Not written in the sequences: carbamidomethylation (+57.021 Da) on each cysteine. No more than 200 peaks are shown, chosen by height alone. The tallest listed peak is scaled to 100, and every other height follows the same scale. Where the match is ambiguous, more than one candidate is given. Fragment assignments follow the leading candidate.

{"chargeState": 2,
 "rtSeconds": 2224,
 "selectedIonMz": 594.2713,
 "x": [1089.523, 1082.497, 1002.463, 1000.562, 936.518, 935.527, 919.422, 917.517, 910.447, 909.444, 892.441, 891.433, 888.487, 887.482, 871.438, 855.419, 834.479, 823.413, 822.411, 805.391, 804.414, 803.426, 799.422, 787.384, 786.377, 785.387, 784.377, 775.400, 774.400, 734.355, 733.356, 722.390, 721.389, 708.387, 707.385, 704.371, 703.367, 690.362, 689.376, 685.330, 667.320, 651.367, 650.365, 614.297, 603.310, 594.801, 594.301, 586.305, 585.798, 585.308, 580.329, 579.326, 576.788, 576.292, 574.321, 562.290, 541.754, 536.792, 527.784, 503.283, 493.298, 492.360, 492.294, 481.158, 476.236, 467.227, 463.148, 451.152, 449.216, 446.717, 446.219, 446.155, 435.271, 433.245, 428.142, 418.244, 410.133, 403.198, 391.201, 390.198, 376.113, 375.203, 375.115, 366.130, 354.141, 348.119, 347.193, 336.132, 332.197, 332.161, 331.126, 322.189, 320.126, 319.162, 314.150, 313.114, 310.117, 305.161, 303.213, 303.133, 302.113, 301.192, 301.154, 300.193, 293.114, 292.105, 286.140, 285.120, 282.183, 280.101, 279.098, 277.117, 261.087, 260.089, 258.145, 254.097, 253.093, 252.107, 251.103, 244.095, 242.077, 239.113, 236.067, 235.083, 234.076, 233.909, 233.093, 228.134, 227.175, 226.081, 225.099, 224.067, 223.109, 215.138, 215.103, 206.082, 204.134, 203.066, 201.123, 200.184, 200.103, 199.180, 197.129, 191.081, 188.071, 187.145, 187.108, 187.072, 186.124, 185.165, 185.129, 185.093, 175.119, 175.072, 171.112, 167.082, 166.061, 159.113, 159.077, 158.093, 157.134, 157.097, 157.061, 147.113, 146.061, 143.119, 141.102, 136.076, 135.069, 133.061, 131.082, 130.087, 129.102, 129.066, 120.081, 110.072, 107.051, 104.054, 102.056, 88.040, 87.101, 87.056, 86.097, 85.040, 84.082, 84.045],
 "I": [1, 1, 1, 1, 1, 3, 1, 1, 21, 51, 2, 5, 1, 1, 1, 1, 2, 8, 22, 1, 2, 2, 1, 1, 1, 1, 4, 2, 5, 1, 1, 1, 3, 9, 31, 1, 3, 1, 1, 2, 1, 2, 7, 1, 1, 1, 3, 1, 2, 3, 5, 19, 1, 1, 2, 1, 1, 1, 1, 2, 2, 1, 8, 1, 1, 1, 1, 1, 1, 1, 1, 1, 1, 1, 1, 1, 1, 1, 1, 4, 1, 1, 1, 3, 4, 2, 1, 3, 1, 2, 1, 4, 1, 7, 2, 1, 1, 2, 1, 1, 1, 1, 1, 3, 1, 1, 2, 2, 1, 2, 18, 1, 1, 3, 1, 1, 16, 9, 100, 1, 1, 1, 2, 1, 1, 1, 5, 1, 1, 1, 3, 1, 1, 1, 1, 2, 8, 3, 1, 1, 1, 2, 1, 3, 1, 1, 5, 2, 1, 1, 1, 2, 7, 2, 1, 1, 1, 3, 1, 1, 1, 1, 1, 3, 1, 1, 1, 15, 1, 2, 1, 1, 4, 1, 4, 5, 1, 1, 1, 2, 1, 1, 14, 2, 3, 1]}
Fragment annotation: 175.119 = y1 +R, 322.189 = y2 +F, 435.271 = y3 +L, 492.294 = y4 +G, 579.326 = y5 +S, 650.365 = y6 +A, 707.385 = y7 +G, 822.411 = y8 +D, 909.444 = y9 +S, 279.098 = b2 +DY, 366.130 = b3 +S, 481.158 = b4 +D, 158.093 = y1-NH3, 305.161 = y2-NH3, 418.244 = y3-NH3, 689.376 = y7-H2O, 690.362 = y7-NH3, 805.391 = y8-NH3, 403.198 = y8-NH3(2+), 891.433 = y9-H2O, 446.219 = y9-H2O(2+), 261.087 = b2-H2O, 348.119 = b3-H2O, 463.148 = b4-H2O, 88.040 = a1, 251.103 = a2, 129.066 = internal GA, 131.082 = internal AS-CO, 143.119 = internal GL-CO, 159.077 = internal AS, 171.112 = internal GL, 175.072 = internal SD-CO, 203.066 = internal SD, 242.077 = internal SDG-H2O, 244.095 = internal DGA, 258.145 = internal SGL, 260.089 = internal SDG, 331.126 = internal SDGA, 86.097 = imm. L/I, 120.081 = imm. F, 136.076 = imm. Y, 87.101 = imm. L/I iso1, 252.107 = a2 iso1, 280.101 = b2 iso1, 446.717 = y9-H2O(2+) iso1, 493.298 = y4 iso1, 580.329 = y5 iso1, 651.367 = y6 iso1, 708.387 = y7 iso1, 823.413 = y8 iso1, 892.441 = y9-H2O iso1, 910.447 = y9 iso1
Assignment: DYSDGASGLFR
Estimated confidence: 0.99
Elemental formula: C51H74N14O19
Calculated mass: 1186.5255 Da
Precursor error: +2.2 ppm
Explained intensity: 66%
Cleavages seen: 9 of 10
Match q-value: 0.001
Source protein: Z-ring associated protein G (GPY51_09040, A0A6L9JIK1)
Species: Photorhabdus laumondii
Observed mass: 1186.528 Da
Order not shown by the fragments: D1-Y2

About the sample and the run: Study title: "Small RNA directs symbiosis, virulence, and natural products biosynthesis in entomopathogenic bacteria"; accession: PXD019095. Biological source: Photorhabdus laumondii. Cleaved with trypsin. Data were collected on Q Exactive.